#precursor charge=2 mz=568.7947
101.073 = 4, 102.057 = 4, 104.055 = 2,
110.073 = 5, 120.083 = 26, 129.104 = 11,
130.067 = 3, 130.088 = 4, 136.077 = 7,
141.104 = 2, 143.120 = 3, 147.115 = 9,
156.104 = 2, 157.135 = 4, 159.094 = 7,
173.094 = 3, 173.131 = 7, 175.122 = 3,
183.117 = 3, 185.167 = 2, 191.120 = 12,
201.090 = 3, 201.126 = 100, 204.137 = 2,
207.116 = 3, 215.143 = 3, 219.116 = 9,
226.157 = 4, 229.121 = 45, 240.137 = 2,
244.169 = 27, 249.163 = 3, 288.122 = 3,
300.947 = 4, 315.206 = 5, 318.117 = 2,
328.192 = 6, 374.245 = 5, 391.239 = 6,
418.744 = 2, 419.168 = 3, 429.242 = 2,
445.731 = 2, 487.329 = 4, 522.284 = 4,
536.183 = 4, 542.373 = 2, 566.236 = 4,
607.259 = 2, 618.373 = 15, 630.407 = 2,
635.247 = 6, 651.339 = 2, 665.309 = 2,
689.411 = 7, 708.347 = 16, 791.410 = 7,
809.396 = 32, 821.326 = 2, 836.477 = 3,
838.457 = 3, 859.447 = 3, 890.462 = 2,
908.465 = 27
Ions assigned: 147.115 is y1, 244.169 is y2, 391.239 is y3, 522.284 is y4, 708.347 is y6, 809.396 is y7, 908.465 is y8, 229.121 is b2, 328.192 is b3, 429.242 is b4, 129.104 is y1-18, 130.088 is y1-17, 226.157 is y2-18, 890.462 is y8-18, 445.731 is y8-18(2+), 201.126 is a2, 288.122 is int(TGE), 318.117 is int(GEM), 419.168 is int(TGEM), 102.057 is Imm-E, 104.055 is Imm-M, 120.083 is Imm-F
Best match: DIVTGEMFPK
Match probability: 0.99
Alternative assignments: nothing close
Modifications: none | Formula: C51H81N11O16S | Calculated monoisotopic mass: 1135.5583 Da | Share of listed intensity explained: 65% | Residues the ladder does not order: D1-I2, G5-E6

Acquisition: The digest was prepared with trypsin. Setup: Q Exactive HF-X, HCD.